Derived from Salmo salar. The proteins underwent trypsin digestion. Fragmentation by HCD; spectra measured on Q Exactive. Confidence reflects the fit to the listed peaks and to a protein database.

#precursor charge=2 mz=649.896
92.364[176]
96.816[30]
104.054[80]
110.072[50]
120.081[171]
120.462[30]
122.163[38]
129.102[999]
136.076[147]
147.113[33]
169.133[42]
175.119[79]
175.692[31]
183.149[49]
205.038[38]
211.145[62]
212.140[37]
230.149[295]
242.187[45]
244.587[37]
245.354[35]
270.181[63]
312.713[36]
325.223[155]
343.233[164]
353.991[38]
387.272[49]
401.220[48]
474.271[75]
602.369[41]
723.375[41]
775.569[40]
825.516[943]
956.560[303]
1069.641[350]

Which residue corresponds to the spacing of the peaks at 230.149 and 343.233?
That is a gap of 113.084, so it matches leucine or isoleucine (L/I) (residue mass 113.084).

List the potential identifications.
TKLMPIVEIVR (prob. 99%)

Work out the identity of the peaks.
104.054 → immonium M
175.119 → y1
183.149 → PI-CO internal
211.145 → PI internal
212.140 → b2-H2O
230.149 → b2
242.187 → KL internal
325.223 → b3-H2O
343.233 → b3
387.272 → y3
474.271 → b4
825.516 → y7
956.560 → y8
1069.641 → y9

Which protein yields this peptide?
Apolipoprotein A-I (apoa1, P27007), residues 180 to 190; it is shared, with other genes numbering 2.

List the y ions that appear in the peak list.
y1, y3, y7, y8 and y9.

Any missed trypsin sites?
Yes, 1; the enzyme did not cut after K2.